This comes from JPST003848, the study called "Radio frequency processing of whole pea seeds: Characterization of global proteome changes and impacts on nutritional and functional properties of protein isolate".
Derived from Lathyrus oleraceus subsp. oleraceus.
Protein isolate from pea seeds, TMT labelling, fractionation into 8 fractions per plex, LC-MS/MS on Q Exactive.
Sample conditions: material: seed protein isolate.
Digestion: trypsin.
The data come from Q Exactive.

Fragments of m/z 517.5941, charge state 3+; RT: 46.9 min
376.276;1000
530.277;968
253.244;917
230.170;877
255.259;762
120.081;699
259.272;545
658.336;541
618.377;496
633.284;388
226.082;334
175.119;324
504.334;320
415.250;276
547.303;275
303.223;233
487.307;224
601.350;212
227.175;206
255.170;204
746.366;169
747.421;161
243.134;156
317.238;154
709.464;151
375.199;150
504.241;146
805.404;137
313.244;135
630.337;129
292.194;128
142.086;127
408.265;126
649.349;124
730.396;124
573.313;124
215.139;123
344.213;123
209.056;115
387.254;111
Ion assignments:
175.119,y1+ +R
375.199,y3+ +AE
504.241,y4+ +E
633.284,y5+ +E
746.366,y6+ +I
344.213,b2+ +[TMT6plex]-GG
415.250,b3+ +A
530.277,b4+ +D
658.336,b5+ +Q
805.404,b6+ +F
387.254,a3+
630.337,a5+
120.081,F immonium
230.170,tag ion
Proposed peptide: [TMT6plex]-GGADQFIEEAER
Confidence: 99%
PTMs: a TMT 6/10/11-plex tag on the N-terminus | Backbone bonds with an ion: 9 of 11 | From protein: T-complex protein 1 subunit eta (KIW84_020727, A0A9D4YAC2) | Protein positions: 379-390 | Taxon: Pisum sativum